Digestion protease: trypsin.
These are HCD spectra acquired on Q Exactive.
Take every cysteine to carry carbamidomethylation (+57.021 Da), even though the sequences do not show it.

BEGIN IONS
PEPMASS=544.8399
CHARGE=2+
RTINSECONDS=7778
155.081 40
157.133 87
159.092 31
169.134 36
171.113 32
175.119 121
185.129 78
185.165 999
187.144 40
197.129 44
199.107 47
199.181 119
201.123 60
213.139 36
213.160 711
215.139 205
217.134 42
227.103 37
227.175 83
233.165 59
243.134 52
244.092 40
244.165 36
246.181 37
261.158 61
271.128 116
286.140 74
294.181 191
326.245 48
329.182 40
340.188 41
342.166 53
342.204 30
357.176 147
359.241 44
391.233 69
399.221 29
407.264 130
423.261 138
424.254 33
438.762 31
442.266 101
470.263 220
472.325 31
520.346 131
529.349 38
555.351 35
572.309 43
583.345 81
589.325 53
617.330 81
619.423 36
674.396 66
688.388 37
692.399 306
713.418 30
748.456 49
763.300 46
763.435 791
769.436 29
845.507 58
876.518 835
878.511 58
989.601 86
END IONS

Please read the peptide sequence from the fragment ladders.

Precursor m/z 544.8399, charge 2+, neutral mass 1087.665 Da.

The y ions, taken from the C-terminus, build up from water plus a proton (19.018):
y2 294.181: +275.163 = perhaps F + K (order unknown)
y3 407.264: +113.083 = L/I
y4 520.346: +113.082 = L/I
y6 692.399: +172.053 = perhaps D + G (order unknown)
y7 763.435: +71.036 = A
y8 876.518: +113.083 = L/I
y9 989.601: +113.083 = L/I
From the last y ion up to MH+: 99.07 = V

b fragments, read from the N-terminus, starting with one proton (1.007):
b2 213.160: +212.153 = perhaps L/I + V (order unknown)
b3 326.245: +113.085 = L/I

Reading, N- to C-terminus: VLLA[172.053 Da]LL[275.163 Da] (unresolved stretches are given as masses). Mass does not tell L from I, so L stands for either.

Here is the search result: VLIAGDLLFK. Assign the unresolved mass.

- GD: calculated 172.048, observed 172.053
- FK: calculated 275.163, observed 275.163
The peptide's calculated mass is 1087.664 Da.

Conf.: near certain
Peak annotations: 185.165: a2+; 876.518: y8+; 763.435: y7+; 213.160: b2+; 692.399: y6+; 294.181: y2+; 357.176: internal-IAGD; 520.346: y4+; 407.264: y3+; 199.181: internal-LI-CO; 157.133: internal-IA-CO; 989.601: y9+; 227.175: internal-LI; 185.129: internal-IA; 286.140: internal-GDL; 261.158: internal-LF; 233.165: internal-LF-CO; 326.245: b3+; 244.092: internal-AGD; 438.762: y8++; 342.204: internal-DLL; 399.221: internal-GDLL